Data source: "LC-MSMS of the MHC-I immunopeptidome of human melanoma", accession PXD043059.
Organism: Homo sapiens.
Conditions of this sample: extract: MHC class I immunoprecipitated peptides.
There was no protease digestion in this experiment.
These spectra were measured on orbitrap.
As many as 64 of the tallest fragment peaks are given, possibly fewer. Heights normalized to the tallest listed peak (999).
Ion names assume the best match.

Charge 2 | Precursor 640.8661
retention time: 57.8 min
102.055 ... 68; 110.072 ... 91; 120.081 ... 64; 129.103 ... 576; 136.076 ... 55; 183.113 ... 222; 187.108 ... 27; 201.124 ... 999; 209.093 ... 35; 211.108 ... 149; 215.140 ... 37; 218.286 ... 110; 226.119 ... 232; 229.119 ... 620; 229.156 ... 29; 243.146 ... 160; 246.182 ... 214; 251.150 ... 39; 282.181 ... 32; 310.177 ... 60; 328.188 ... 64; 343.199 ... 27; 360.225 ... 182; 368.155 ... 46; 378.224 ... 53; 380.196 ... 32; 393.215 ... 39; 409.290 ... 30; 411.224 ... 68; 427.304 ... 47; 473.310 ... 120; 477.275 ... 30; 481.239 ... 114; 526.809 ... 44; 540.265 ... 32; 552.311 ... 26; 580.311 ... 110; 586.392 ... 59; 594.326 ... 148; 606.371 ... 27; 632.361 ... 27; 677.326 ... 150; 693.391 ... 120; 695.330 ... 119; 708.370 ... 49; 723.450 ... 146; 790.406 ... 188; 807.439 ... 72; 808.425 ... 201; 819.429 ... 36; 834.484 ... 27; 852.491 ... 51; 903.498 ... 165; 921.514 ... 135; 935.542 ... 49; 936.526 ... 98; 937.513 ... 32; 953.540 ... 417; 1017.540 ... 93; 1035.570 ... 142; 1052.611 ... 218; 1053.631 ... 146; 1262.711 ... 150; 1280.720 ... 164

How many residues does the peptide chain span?
Number of residues: 11.

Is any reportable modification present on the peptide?
No, none to report.

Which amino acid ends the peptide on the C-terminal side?
Valine (V)

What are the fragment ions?
102.055: a1, 110.072: imm. H, 201.124: a2, 211.108: b2-H2O, 229.119: b2, 229.156: y2-NH3, 243.146: internal-NK, 246.182: y2, 251.150: internal-HL, 310.177: b3-H2O, 328.188: b3, 343.199: y3-NH3, 360.225: y3, 368.155: internal-TEH, 380.196: internal-EHL, 411.224: b4-H2O, 473.310: y4, 477.275: y8++, 481.239: internal-TEHL, 526.809: y9++, 540.265: b5-H2O, 586.392: y5, 677.326: b6-H2O, 695.330: b6, 723.450: y6, 790.406: b7-H2O, 808.425: b7, 834.484: y7-H2O, 852.491: y7, 903.498: b8-H2O, 921.514: b8, 935.542: y8-H2O, 936.526: y8-NH3, 953.540: y8, 1017.540: b9-H2O, 1052.611: y9, 1280.720: prec

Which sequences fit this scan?
1. EVVTEHLINKV: confident

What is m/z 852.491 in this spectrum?
Identity of m/z 852.491: y7 - the last 7 residues (EHLINKV), charge 1+.

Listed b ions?
b2, b3, b6, b7 and b8.

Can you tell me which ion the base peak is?
The signal at m/z 201.124 corresponds to a2, namely the first 2 residues (EV), charge 1+, minus CO.